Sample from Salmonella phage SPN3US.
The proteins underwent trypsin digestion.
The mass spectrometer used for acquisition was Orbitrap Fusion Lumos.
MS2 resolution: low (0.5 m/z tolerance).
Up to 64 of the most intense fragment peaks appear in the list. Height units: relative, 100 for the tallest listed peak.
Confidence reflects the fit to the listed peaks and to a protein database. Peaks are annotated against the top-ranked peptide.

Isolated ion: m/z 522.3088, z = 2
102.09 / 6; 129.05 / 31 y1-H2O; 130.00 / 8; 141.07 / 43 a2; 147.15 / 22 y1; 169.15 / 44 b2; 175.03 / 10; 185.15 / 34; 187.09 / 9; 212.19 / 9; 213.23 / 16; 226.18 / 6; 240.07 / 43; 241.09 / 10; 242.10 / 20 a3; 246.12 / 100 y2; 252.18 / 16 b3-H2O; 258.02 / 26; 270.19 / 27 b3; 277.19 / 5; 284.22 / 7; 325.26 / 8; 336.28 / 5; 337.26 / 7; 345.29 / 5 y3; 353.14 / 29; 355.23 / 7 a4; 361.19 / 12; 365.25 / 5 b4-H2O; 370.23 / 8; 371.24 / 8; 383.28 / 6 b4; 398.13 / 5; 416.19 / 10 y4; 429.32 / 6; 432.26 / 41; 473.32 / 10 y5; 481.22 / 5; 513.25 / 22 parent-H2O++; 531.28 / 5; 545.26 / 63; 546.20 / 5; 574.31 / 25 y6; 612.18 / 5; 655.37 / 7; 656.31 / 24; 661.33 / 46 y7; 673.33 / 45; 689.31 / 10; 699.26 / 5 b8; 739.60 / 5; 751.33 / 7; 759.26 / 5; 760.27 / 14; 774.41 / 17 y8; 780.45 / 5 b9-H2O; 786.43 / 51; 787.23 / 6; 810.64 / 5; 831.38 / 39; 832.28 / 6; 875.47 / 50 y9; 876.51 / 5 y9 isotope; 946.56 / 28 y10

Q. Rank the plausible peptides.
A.
1) PATLSTGAVVK (0.90)
2) QEIKALLTQ (0.05)